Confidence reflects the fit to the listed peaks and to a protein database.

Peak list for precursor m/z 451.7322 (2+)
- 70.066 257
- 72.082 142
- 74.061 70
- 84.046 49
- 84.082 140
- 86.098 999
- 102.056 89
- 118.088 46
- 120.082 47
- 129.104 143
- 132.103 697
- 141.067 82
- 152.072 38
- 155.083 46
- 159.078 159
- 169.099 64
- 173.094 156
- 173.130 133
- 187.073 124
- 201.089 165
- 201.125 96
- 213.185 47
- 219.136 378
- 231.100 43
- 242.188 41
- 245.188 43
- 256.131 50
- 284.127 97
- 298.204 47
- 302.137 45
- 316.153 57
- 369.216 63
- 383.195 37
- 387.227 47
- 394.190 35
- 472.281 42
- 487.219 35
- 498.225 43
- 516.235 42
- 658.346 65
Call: AETVDPASL (confident)
Formula: C38H63N9O16; Calculated mass: 901.4393 Da; Precursor mass error: +11.7 ppm; Intensity explained: 79%; Bond coverage: 5 of 8; Protein: Fascin (FSCN1, Q16658); Position in protein: 482-490; Organism: Homo sapiens; Measured neutral mass: 901.450 Da; Order taken from the database: A1-E2, V4-D5, P6-A7
Peak assignments: imm. P (70.066), imm. V (72.082), imm. T (74.061), imm. E-H2O (84.046), imm. L/I (86.098), imm. E (102.056), y1 (132.103), internal-AS-H2O (141.067), internal-AS (159.078), internal-PA (169.099), a2 (173.094), b2 (201.089), y2-H2O (201.125), y2 (219.136), internal-ET (231.100), internal-PAS (256.131), b3-H2O (284.127), b3 (302.137), internal-TVD (316.153), y4-H2O (369.216), b4-H2O (383.195), y4 (387.227), b5-H2O (498.225), b5 (516.235)

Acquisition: The origin of the sample is Homo sapiens. Which protease was used? None; the peptides were measured undigested. Tandem mass spectra were obtained on Q Exactive HF by means of HCD fragmentation.